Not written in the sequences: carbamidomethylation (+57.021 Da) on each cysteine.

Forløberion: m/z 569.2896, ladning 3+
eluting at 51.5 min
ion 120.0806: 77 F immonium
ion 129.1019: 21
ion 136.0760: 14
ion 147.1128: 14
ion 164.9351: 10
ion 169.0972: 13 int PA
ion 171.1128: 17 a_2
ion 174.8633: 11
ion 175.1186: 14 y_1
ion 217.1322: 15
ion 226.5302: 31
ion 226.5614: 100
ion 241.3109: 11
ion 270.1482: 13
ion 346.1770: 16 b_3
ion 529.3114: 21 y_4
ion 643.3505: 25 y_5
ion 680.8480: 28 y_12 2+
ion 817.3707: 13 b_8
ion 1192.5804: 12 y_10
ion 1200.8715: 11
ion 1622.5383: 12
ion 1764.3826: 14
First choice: TPFPATSDFVNPEKR (fairly confident, 90%)
Calculated mass: 1704.8471 Da; Precursor error: -0.1 ppm; Bond coverage: 6 of 14; Measured neutral mass: 1704.847 Da; Residues whose order the peaks leave open: T1-F3, P4-A5, T6-D8, F9-V10, P12-K14

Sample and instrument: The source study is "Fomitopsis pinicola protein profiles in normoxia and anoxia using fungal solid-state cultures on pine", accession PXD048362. Material from Fomitopsis pinicola was analysed. Proteins were digested with trypsin. Source instrument: Orbitrap Exploris 480.